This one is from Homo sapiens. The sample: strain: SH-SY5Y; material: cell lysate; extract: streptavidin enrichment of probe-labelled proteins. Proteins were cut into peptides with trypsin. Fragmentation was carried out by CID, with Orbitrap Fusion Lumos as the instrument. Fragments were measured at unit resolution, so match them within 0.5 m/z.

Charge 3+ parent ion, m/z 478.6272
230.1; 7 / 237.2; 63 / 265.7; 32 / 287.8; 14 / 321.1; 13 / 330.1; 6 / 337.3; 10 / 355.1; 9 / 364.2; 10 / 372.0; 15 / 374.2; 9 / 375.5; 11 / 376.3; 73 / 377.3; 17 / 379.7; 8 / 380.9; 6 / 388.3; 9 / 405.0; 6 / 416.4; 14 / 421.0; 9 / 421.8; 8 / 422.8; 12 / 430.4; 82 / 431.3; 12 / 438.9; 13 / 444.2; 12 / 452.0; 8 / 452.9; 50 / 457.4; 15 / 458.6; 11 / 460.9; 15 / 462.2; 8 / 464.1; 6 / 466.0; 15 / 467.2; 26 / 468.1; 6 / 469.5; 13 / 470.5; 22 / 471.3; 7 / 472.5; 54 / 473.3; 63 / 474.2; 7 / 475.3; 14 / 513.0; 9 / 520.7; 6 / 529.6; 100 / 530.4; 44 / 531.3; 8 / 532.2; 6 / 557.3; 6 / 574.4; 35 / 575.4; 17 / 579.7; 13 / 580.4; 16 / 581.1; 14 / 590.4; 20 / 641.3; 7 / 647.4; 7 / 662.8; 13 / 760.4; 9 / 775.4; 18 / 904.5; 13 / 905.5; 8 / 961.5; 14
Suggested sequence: ILHLLGQEGPK[+229.1629]
Confidence: 99%
Other contenders: none
PTMs: a TMT 6/10/11-plex tag on K11; Bonds covered: 7 of 10; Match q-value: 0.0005; Protein match: Coatomer subunit gamma-1 (COPG1, Q9Y678); Protein's organism: Homo sapiens
Assigned peaks:
| m/z | ion |
|---|---|
| 237.2 | y2^2+ |
| 265.7 | y3^2+ |
| 330.1 | y4^2+ |
| 364.2 | b3 |
| 376.3 | y1 |
| 377.3 | y1 13C |
| 388.3 | b7^2+ |
| 422.8 | y6^2+ |
| 452.9 | b8^2+ |
| 473.3 | y2 |
| 474.2 | y2 13C |
| 529.6 | b10^2+ |
| 530.4 | y3 |
| 531.3 | y3 13C |
| 590.4 | b5 |
| 641.3 | y4-H2O |
| 647.4 | b6 |
| 775.4 | b7 |
| 904.5 | b8 |
| 905.5 | b8 13C |
| 961.5 | b9 |